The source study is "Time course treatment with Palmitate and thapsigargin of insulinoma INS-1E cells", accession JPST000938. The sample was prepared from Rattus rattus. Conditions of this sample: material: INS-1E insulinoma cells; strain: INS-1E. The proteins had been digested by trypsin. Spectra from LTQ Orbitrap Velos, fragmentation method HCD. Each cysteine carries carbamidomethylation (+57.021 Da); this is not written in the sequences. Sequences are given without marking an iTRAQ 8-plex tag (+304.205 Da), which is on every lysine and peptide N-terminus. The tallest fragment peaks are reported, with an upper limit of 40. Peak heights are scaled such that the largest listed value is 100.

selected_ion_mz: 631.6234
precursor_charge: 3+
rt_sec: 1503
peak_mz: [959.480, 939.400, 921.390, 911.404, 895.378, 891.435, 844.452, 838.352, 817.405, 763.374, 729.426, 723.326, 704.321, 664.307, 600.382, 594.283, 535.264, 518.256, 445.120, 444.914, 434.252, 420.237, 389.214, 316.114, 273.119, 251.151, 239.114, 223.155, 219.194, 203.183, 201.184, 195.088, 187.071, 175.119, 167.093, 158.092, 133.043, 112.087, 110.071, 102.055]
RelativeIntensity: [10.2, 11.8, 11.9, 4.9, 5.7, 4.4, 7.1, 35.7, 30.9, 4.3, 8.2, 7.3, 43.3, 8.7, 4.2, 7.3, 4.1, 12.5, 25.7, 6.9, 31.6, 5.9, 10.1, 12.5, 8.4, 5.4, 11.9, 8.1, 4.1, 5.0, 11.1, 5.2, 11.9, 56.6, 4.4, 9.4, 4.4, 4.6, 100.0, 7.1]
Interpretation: ECEDTHLGEEVDR
P(correct): 99%
PTMs: only the fixed ones
Molecular formula: C69[13C]7H121N22[15N]O31S
Precursor error: -2.2 ppm
Matched intensity: 78%
Bond coverage: 10 of 12
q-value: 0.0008
Measured neutral mass: 1891.848 Da
Peak identities:
ion	m/z
imm. E	102.055
imm. H	110.071
imm. R-NH3	112.087
imm. C(cam)	133.043
y1-NH3	158.092
y1	175.119
GE internal	187.071
HL-CO internal	223.155
TH internal	239.114
HL internal	251.151
y2-NH3	273.119
GEE internal	316.114
y3	389.214
b1	434.252
y4	518.256
b2	594.283
y6	704.321
b3	723.326
y7	817.405
b4	838.352
a5	911.404
b5-H2O	921.390
b5	939.400